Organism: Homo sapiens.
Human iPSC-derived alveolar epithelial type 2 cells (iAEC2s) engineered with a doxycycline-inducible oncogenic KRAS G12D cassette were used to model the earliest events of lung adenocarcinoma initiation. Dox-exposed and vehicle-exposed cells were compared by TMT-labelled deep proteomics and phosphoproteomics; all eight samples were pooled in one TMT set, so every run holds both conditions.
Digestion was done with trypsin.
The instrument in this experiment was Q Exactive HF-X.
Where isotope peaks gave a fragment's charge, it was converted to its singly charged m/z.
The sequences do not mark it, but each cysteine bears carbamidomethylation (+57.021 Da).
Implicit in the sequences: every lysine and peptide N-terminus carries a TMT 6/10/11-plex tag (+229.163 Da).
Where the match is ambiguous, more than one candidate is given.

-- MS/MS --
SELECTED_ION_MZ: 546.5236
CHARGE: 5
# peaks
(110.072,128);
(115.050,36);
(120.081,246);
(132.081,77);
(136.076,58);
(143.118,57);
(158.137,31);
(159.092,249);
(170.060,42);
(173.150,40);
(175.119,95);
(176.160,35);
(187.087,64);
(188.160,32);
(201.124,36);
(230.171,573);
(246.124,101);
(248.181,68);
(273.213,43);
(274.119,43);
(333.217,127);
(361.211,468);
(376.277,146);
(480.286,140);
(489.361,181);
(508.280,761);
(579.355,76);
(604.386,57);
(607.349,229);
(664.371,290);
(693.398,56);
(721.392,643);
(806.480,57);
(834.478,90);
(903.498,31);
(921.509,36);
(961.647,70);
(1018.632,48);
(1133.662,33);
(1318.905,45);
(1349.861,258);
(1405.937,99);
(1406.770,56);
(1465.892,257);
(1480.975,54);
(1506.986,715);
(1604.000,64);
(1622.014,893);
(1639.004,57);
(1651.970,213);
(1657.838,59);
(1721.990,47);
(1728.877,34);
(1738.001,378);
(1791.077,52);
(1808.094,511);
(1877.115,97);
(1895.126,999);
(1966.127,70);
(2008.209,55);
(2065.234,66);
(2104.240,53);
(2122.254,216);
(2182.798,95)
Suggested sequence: MFVGGLSWDTSKKDLK
Confidence in the match: 0.99
Elemental formula: C114[13C]16H210N24[15N]4O32S
Precursor mass error: +0.4 ppm
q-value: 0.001
Residues the ladder does not order: none
Interpreted peaks:
115.050,internal-GG
120.081,imm F
159.092,imm W
201.124,internal-LS
230.171,cleaved tag
246.124,internal-SW-CO
274.119,internal-SW
333.217,a1
361.211,b1
376.277,y1
480.286,a2
489.361,y2
508.280,b2
579.355,a3
604.386,y3
607.349,b3
664.371,b4
693.398,a5
721.392,b5
806.480,a6
834.478,b6
903.498,b7-H2O
921.509,b7
961.647,y4
1318.905,y5
1405.937,y6
1506.986,y7
1604.000,y8-H2O
1622.014,y8
1791.077,y9-NH3
1808.094,y9
1877.115,y10-H2O
1895.126,y10
2008.209,y11
2065.234,y12
2104.240,y13-H2O
2122.254,y13